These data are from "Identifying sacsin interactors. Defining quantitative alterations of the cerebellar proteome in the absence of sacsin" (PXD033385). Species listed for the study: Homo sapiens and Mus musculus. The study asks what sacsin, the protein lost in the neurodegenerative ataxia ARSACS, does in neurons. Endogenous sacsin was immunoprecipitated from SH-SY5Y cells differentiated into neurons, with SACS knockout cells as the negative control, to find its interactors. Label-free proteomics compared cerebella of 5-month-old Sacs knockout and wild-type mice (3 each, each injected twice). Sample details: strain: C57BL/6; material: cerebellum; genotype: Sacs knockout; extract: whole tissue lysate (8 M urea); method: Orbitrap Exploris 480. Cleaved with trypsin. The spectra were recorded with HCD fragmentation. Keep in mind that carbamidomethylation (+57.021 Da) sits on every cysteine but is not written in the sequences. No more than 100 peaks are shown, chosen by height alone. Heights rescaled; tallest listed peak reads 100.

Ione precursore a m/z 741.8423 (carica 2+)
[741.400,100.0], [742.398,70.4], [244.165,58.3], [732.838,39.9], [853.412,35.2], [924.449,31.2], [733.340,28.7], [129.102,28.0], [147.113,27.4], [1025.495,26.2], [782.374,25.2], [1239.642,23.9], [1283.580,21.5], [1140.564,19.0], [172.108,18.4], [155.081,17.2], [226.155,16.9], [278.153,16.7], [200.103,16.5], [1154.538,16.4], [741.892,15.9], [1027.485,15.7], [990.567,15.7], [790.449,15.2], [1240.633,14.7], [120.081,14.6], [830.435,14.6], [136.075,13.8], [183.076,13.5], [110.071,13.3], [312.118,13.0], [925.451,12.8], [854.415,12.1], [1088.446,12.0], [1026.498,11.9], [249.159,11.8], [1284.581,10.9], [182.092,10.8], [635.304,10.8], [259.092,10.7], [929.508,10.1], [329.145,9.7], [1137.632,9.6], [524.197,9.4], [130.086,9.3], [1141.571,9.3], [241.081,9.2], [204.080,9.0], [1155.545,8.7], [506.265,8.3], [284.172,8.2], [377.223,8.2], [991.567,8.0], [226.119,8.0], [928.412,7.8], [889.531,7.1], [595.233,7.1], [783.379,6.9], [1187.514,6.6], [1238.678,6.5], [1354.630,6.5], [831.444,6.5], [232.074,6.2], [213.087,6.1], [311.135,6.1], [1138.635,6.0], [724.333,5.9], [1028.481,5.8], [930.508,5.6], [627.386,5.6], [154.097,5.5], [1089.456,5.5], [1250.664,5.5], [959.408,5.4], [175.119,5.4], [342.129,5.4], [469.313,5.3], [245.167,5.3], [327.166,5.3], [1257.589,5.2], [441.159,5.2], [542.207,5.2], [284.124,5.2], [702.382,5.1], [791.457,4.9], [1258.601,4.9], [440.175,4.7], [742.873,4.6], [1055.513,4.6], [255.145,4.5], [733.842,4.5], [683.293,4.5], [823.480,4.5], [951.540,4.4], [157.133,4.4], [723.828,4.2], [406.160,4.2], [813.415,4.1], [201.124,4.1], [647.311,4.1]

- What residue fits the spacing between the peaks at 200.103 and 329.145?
  That is a gap of 129.042, so it matches glutamate (E) (residue mass 129.043).

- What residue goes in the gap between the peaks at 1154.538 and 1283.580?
  Spacing 129.042 -> glutamate (E), residue mass 129.043.

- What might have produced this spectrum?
  QAEETAAFEEVMK (confidence 99%)

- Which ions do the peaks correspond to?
  732.838 [parent-H2O²⁺]; 853.412 [y_7]; 924.449 [y_8]; 733.340 [parent-H2O²⁺ M+1]; 129.102 [y_1-H2O]; 147.113 [y_1]; 1025.495 [y_9]; 782.374 [y_6]; 1283.580 [y_11]; 172.108 [a_2]; 278.153 [y_2]; 200.103 [b_2]; 1154.538 [y_10]; 120.081 [imm. F]; 183.076 [b_2-NH3]; 312.118 [b_3-NH3]; 925.451 [y_8 M+1]; 854.415 [y_7 M+1]; 1088.446 [b_10-H2O]; 1026.498 [y_9 M+1]; 1284.581 [y_11 M+1]; 182.092 [b_2-H2O]; 635.304 [y_5]; 259.092 [internal-EE]; 329.145 [b_3]; 130.086 [y_1-NH3]; 241.081 [internal-EE-H2O]; 1155.545 [y_10 M+1]; 506.265 [y_4]; 377.223 [y_3]; 783.379 [y_6 M+1]; 1187.514 [b_11-H2O]; 1354.630 [y_12]; 311.135 [b_3-H2O]; 1089.456 [b_10-H2O M+1]; 959.408 [b_9-H2O]; 441.159 [b_4-NH3]; 542.207 [b_5-NH3]; 440.175 [b_4-H2O]; 733.842 [parent-H2O²⁺ M+2]; 683.293 [b_7-H2O]; 406.160 [internal-FEE]

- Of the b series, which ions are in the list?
  b2 and b3.